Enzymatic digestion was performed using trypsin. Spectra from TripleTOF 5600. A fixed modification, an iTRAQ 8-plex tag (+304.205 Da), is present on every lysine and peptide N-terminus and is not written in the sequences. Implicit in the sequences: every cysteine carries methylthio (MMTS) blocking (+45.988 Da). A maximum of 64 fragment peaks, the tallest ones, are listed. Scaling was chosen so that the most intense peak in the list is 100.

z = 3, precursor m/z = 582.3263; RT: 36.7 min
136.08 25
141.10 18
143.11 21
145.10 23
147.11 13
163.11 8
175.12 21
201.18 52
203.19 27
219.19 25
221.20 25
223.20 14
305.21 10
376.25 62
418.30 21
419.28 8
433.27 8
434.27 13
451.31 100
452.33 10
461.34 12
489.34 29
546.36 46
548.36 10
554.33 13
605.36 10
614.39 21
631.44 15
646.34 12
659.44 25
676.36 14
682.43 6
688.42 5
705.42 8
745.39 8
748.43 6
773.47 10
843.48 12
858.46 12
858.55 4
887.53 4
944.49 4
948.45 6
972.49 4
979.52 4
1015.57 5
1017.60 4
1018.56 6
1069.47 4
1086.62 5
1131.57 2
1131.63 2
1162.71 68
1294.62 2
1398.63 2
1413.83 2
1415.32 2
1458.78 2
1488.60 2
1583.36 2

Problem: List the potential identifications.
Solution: ALGLNENDYK
How sure: highly likely

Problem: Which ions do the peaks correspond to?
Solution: imm. Y at 136.08 | b1 at 376.25 | y1 at 451.31 | a2 at 461.34 | b2 at 489.34 | b3 at 546.36 | y2 at 614.39 | b4 at 659.44 | y9-H2O++ at 676.36 | b5 at 773.47 | y5 at 972.49 | b8 at 1131.57

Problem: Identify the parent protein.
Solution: Unconventional myosin-VI (MYO6, Q9UM54), residues 741 to 750.